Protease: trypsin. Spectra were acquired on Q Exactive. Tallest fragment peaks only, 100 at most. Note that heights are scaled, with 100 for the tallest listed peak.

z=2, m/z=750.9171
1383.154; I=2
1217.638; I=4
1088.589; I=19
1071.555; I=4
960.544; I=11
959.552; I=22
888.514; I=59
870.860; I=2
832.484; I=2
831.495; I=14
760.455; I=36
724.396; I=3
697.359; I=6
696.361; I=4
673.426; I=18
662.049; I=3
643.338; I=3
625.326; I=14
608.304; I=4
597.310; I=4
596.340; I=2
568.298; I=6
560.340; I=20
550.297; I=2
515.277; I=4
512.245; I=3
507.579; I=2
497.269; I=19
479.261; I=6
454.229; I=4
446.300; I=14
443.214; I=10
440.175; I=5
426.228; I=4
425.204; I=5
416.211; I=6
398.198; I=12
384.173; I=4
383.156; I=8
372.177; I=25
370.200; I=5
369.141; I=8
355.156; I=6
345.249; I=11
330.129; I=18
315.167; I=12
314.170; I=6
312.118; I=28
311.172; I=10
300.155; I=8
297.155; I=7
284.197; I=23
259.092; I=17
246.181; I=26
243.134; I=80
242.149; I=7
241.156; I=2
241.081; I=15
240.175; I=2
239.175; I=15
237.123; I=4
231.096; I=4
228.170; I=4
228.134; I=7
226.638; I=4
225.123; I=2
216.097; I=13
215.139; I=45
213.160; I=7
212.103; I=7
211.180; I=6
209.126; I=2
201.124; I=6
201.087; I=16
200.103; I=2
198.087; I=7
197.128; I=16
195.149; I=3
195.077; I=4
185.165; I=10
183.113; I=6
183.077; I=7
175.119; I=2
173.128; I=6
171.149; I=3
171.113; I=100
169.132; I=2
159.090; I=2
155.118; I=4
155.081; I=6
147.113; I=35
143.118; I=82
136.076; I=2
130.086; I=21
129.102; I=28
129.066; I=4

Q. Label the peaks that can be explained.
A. b2 171.113 | a2 143.118 | int(LE) 243.134 | y9 888.514 | int(LE-CO) 215.139 | y7 760.455 | y1 147.113 | y1-H2O 129.102 | int(EEA-H2O) 312.118 | y2 246.181 | int(LEE) 372.177 | b3 284.197 | y10 959.552 | y1-NH3 130.086 | y5 560.340 | y11 1088.589 | int(EEA) 330.129 | y6 673.426 | int(EE) 259.092 | int(EA) 201.087 | int(EE-H2O) 241.081 | y8 831.495 | y4 446.300 | int(NT) 216.097 | int(SLN) 315.167 | y3 345.249 | int(LEEA) 443.214 | int(VL-CO) 185.165 | int(VL) 213.160 | int(NT-H2O) 198.087 | int(EA-H2O) 183.077 | int(SLN-H2O) 297.155 | int(LN) 228.134 | int(SL) 201.124 | int(SL-H2O) 183.113 | int(SL-CO) 173.128 | int(SLNT) 416.211 | y12 1217.638 | int(AG) 129.066 | y2-H2O 228.170 | int(EE-CO) 231.096 | int(LE-H2O) 225.123 | int(AGA) 200.103

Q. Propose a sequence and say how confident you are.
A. AVLEEAGASLNTVVK (99%)